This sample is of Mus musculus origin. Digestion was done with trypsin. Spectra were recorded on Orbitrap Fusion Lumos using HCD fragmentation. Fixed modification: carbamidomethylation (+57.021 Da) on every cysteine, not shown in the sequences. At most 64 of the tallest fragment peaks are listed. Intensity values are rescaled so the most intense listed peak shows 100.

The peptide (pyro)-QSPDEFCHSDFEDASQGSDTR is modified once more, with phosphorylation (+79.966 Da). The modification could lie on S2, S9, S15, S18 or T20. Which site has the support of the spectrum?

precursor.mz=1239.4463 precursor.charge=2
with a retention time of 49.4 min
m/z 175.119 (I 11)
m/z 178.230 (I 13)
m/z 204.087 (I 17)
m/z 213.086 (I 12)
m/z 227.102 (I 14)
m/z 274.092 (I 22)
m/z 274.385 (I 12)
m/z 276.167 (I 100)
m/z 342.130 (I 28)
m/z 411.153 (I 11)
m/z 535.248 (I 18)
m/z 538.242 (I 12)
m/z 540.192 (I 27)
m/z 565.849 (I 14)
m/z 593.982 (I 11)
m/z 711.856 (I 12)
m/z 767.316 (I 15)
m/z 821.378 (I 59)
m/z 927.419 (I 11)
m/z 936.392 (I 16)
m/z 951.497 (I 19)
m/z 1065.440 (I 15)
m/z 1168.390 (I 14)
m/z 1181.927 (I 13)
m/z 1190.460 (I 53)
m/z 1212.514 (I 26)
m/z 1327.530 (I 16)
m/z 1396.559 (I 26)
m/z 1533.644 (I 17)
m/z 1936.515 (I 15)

For y8 at 821.378, y11 at 1212.514 and y12 at 1327.530, S9 gives a match and placement on S15 gives none. ion(s): b4 at 411.153 and b5 at 540.192 | fits: S9 | does not fit: S2. For y5 at 535.248, y8 at 821.378 and y11 at 1212.514, S9 gives a match and placement on S18 gives none. The site is S9, and the peptide is written (pyro)-QSPDEFCHS(ph)DFEDASQGSDTR.

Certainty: secure
Peaks accounted for: y1 175.119; int. PD 213.086; y2 276.167; int. PDE 342.130; b4 411.153; y5 535.248; b5 540.192; y14-H3PO4++ 767.316; y8 821.378; y9 936.392; y10 1065.440; b10-H3PO4 1168.390; p-H3PO4++ 1190.460; y11 1212.514; y12 1327.530; y13-H3PO4 1396.559; y14-H3PO4 1533.644